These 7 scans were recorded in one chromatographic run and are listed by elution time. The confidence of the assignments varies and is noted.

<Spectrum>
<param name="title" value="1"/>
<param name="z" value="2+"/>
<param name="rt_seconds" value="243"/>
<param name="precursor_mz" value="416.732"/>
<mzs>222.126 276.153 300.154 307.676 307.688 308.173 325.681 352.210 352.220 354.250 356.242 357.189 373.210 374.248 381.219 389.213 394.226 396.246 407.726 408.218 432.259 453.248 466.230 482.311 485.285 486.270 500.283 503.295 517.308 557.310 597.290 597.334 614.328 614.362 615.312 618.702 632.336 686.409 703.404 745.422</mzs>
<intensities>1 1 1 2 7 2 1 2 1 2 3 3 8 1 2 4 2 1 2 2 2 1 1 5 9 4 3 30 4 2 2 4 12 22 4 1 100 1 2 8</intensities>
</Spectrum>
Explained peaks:
* 632.336 = y5
* 503.295 = y4
* 614.328 = y5-H2O
* 485.285 = y4-H2O
* 373.210 = y6^2
* 745.422 = y6
* 615.312 = y5-NH3
* 486.270 = y4-NH3
* 357.189 = internal EAR
* 356.242 = internal ARK
* 432.259 = y3
* 557.310 = b5
* 408.218 = p-NH3^2
* 407.726 = p-H2O^2
* 276.153 = y2
Potential peptides:
1) SLEARKE, probability 0.90

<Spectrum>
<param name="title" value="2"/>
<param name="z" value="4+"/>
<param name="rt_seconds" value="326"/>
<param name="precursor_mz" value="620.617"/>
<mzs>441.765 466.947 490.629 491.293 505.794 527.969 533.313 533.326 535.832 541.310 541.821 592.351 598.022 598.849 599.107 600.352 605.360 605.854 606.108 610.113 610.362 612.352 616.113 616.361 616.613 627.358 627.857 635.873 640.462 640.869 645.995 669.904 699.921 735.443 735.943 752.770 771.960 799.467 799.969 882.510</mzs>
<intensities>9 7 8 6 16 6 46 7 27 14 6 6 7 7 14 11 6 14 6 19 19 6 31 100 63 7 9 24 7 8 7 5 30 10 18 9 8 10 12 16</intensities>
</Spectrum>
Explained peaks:
* 616.361 = p-NH3^4
* 616.613 = p-NH3^4 isotope
* 533.313 = y5
* 616.113 = p-H2O^4
* 699.921 = y12^2
* 535.832 = y9^2
* 635.873 = y11^2
* 882.510 = b8
* 505.794 = b10^2
* 541.310 = b11^2
* 799.969 = y15^2 isotope
* 600.352 = y10^2
* 799.467 = y15^2
* 735.443 = y13^2
* 441.765 = b8^2
* 627.857 = y11-NH3^2 isotope
* 640.869 = b13^2
* 490.629 = y13^3
* 466.947 = y12^3
* 627.358 = y11-NH3^2
* 605.360 = b12^2
Potential peptides:
1) PKRKVSADGAAKAEPKRRSARLS, probability 0.90

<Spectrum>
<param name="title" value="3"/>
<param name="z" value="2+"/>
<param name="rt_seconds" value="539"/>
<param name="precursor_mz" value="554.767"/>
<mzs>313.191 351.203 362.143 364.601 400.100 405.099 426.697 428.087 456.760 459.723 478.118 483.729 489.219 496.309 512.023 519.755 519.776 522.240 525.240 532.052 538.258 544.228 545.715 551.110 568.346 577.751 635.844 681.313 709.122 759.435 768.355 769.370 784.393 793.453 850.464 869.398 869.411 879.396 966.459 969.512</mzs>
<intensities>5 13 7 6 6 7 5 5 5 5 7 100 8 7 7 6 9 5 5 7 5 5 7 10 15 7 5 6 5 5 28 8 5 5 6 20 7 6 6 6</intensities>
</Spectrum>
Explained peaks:
* 483.729 = y10^2
* 768.355 = y8
* 869.398 = y9
* 351.203 = y3
* 966.459 = y10
* 681.313 = y7
* 426.697 = y9-NH3^2
Potential peptides:
1) AAPTSSAGDGFK, probability 0.90

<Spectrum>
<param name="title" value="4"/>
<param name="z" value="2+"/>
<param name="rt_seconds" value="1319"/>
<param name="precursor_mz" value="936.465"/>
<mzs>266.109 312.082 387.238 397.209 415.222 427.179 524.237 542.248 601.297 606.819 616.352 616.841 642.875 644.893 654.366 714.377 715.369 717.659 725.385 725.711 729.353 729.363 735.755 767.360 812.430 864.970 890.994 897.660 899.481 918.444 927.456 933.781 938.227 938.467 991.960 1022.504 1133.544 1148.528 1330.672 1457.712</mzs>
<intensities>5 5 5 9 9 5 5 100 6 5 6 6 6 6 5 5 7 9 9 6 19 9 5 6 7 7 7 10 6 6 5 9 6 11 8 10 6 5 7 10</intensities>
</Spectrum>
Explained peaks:
* 542.248 = y5
* 729.353 = y14^2
* 1457.712 = y14
* 415.222 = b4
* 397.209 = b4-H2O
* 725.385 = b7
* 1330.672 = b13
* 812.430 = b16^2
* 767.360 = y7
* 524.237 = y5-H2O
* 714.377 = b14^2
* 927.456 = p-H2O^2
* 427.179 = y4-H2O
Potential peptides:
1) EATLPGRPGPEPQPPVDD, probability 0.90

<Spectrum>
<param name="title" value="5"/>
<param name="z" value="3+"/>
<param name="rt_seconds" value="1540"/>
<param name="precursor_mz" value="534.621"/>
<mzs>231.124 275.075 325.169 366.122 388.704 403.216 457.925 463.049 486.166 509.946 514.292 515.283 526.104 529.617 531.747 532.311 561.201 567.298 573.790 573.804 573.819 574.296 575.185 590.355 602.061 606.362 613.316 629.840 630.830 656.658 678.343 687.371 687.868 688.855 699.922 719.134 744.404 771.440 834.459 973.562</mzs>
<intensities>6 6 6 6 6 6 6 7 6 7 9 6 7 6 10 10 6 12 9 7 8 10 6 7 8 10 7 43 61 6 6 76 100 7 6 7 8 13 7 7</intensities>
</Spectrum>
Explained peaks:
* 687.868 = y13^2 isotope
* 687.371 = y13^2
* 630.830 = y12^2
* 771.440 = y7
* 678.343 = b13-H2O^2
Potential peptides:
1) DLLGAHSHSARVELP, probability 0.60

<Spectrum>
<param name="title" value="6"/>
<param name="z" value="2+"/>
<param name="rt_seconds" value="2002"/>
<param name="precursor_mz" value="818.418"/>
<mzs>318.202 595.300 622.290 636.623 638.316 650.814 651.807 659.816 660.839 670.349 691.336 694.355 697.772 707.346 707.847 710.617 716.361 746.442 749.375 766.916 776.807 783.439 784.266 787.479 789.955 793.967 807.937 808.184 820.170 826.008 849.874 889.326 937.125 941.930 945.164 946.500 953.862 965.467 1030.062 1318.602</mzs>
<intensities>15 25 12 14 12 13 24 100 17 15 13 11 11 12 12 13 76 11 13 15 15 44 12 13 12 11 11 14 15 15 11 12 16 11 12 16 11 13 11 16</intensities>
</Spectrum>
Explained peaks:
* 659.816 = b11^2
* 716.361 = b12^2
* 783.439 = b7
* 595.300 = b10^2
* 946.500 = b8
* 1318.602 = b11
* 318.202 = y3
* 670.349 = b6
* 650.814 = b11-H2O^2
* 707.847 = b12-NH3^2
* 707.346 = b12-H2O^2
Potential peptides:
1) RESPLSLYNEELVS, probability 0.90

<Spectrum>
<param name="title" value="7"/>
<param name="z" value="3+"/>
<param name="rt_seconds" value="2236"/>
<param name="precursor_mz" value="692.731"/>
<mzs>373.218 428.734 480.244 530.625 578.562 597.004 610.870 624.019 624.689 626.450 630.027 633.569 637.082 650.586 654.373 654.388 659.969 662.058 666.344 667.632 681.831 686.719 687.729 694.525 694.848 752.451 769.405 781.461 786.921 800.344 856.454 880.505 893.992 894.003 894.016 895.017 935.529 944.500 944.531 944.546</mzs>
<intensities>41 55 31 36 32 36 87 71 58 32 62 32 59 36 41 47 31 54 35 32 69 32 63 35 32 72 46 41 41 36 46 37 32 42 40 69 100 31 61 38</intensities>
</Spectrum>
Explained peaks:
* 935.529 = b19-H2O^2
* 610.870 = y12^2
* 752.451 = b15^2
* 944.531 = b19^2
* 428.734 = b9^2
* 654.388 = b13^2
* 769.405 = y8
* 856.454 = b9
* 894.003 = b18^2
* 686.719 = p-H2O^3
* 480.244 = internal PVGPE
Potential peptides:
1) GQKVLDSGAPIKIPVGPETLG, probability 0.90

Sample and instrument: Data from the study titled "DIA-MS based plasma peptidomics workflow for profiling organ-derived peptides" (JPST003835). The analysed material came from Mus musculus. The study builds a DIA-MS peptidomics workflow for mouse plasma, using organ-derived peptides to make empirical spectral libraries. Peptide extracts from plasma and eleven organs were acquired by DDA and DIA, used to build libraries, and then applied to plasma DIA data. The sample: material: liver; extract: endogenous peptide extract. Data were acquired on peptides that had not been treated with a protease. Data acquired on timsTOF HT.